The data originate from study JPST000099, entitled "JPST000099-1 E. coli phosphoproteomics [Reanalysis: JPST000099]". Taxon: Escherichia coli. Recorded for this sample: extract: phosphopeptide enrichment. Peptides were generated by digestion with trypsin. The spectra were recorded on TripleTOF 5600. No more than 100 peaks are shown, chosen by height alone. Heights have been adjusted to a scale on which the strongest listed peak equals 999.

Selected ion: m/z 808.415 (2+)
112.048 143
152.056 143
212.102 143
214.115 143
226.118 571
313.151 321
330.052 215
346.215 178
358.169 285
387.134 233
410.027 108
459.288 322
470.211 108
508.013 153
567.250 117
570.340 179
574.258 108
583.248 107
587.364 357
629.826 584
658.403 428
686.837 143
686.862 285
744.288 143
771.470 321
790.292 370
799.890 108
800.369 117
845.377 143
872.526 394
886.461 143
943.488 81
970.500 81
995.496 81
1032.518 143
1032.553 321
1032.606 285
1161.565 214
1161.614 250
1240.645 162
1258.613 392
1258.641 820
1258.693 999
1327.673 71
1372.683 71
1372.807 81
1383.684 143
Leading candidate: GSVNPEC[+57.0215]TLAQLGAAK (confident, 99%)
Explained intensity: 46% | Protein: Isocitrate lyase (aceA, P0A9G6) | Organism: Escherichia coli | Observed mass: 1614.815 Da
Ion assignments: 346.22 = y4 | 459.29 = y5 | 771.47 = y8 | 872.53 = y9 | 1032.55 = y10 | 1161.61 = y11 | 1258.64 = y12 | 629.83 = y12^2 | 1372.68 = y13 | 686.84 = y13^2 | 358.17 = b4 | 744.29 = b7 | 1240.65 = y12-H2O | 226.12 = b3-H2O | 567.25 = b6-NH3 | 799.89 = precursor-NH3^2 | 212.10 = internal-NP | 387.13 = internal-PEC[+57.0215]